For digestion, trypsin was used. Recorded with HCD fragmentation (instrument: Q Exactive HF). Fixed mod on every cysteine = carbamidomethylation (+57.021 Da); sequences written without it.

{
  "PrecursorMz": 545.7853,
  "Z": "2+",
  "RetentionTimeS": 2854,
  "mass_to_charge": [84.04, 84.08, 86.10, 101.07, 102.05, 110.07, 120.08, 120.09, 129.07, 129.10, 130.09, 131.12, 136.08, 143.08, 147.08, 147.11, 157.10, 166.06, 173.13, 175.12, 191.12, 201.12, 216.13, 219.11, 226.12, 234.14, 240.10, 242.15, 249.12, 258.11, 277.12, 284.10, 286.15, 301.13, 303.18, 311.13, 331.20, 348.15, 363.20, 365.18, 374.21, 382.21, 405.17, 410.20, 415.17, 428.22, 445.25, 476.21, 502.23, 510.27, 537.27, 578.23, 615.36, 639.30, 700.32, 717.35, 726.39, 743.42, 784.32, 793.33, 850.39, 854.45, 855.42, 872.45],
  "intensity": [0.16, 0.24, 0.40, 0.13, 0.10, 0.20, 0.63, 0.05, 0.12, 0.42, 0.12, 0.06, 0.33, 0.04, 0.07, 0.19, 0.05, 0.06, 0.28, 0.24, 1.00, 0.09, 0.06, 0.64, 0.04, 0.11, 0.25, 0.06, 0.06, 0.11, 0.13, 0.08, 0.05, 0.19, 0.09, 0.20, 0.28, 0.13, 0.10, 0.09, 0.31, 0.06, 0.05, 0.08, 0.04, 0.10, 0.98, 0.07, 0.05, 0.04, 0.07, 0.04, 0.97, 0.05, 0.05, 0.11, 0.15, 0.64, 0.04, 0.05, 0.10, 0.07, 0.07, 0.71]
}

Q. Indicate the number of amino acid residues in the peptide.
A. Residues: 10.

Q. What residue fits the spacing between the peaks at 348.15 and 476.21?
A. Delta = 128.06; match: glutamine (Q) (residue mass 128.06).

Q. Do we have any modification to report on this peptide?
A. The answer is no.

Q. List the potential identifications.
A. AFEQAVAAQR [0.99]

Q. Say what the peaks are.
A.
84.04 → immonium E-H2O
101.07 → immonium Q
102.05 → immonium E
120.08 → immonium F
143.08 → internal AA
175.12 → y1
191.12 → a2
219.11 → b2
240.10 → internal EQ-H2O
242.15 → internal AVA
249.12 → internal FE-CO
258.11 → internal EQ
277.12 → internal FE
286.15 → y2-NH3
303.18 → y2
348.15 → b3
374.21 → y3
405.17 → internal FEQ
428.22 → y4-NH3
445.25 → y4
476.21 → b4
510.27 → y9^2+
537.27 → parent-NH3^2+
615.36 → y6
717.35 → b7
726.39 → y7-NH3
743.42 → y7
854.45 → y8-H2O
855.42 → y8-NH3
872.45 → y8

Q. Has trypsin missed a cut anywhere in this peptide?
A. There are none.

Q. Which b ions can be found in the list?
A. b2, b3, b4 and b7.

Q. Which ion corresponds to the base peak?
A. m/z 191.12 is identified as a2, representing the first 2 residues (AF), charge 1+, minus CO.